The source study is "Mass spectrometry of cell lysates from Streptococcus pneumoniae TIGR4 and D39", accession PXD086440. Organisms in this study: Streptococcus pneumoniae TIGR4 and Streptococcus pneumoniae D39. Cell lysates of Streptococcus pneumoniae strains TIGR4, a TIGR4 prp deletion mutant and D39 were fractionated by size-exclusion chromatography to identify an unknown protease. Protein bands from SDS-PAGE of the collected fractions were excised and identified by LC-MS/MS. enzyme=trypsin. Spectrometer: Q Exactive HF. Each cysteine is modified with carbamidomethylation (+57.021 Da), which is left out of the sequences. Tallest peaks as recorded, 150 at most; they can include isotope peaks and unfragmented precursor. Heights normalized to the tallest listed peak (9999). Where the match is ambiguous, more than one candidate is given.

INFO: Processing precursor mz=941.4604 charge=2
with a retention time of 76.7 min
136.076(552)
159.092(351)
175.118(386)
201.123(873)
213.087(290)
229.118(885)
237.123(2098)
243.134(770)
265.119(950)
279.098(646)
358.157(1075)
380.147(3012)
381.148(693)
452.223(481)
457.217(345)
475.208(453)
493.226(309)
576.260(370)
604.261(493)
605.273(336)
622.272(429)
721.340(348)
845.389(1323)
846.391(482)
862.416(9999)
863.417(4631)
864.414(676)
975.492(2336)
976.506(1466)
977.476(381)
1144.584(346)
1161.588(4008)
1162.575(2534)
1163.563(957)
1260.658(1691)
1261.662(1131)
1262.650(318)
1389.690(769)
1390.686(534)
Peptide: TYDLEVWIPAQNNYR
Assignment confidence: 99%
Other contenders: none in contention
Modifications: none; Monoisotopic mass: 1880.9057 Da; Mass error: +0.3 ppm; Source protein: Serine--tRNA ligase (serS, Q04M63); Protein's organism: Streptococcus pneumoniae; Measured neutral mass: 1880.906 Da; Stretches of unproven order: T1-Y2, P9-N12, N13-Y14
Assigned peaks: 136.076: immonium Y; 159.092: immonium W; 175.118: y1; 201.123: internal DL-CO; 229.118: internal DL; 237.123: a2; 243.134: internal LE; 265.119: b2; 279.098: internal YD; 380.147: b3; 381.148: b3 M+1; 452.223: y3; 493.226: b4; 604.261: b5-H2O; 622.272: b5; 721.340: b6; 845.389: y7-NH3; 846.391: y7-NH3 M+1; 862.416: y7; 863.417: y7 M+1; 864.414: y7 M+2; 975.492: y8; 1161.588: y9; 1260.658: y10; 1261.662: y10 M+1; 1389.690: y11; 1390.686: y11 M+1